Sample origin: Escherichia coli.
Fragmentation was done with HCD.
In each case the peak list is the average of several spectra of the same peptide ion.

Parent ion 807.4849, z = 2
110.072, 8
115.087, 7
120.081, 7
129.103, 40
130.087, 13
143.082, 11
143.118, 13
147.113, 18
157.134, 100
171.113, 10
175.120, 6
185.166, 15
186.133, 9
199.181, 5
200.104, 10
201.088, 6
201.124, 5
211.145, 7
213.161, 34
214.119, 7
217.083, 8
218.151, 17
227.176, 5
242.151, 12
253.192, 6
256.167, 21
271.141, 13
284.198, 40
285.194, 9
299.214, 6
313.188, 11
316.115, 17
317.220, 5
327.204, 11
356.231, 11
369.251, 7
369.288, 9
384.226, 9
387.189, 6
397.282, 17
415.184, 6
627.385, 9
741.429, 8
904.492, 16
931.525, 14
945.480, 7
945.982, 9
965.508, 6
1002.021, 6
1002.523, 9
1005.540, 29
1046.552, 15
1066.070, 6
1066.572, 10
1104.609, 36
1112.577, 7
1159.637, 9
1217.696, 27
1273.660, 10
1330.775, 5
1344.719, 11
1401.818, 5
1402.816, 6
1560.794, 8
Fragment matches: y1+ +R 175.120 | y5+ 627.385 | y6+ +N 741.429 | y7+ +Y 904.492 | y8+ +T 1005.540 | y9+ +V 1104.609 | y10+ +I 1217.696 | y11+ +I 1330.775 | y12+ +A 1401.818 | b2+ +VL 213.161 | b3+ +A 284.198 | b4+ +I 397.282 | a2+ 185.166 | a4+ 369.288 | y12+ M+1 1402.816
Possible sequences: {"VLAIIVTYNPEIIR": "near certain, 99%"}
Modifications: none
Chemical formula: C76H128N18O20
Intensity explained: 31%
Order taken from the database: V1-L2, P10-I13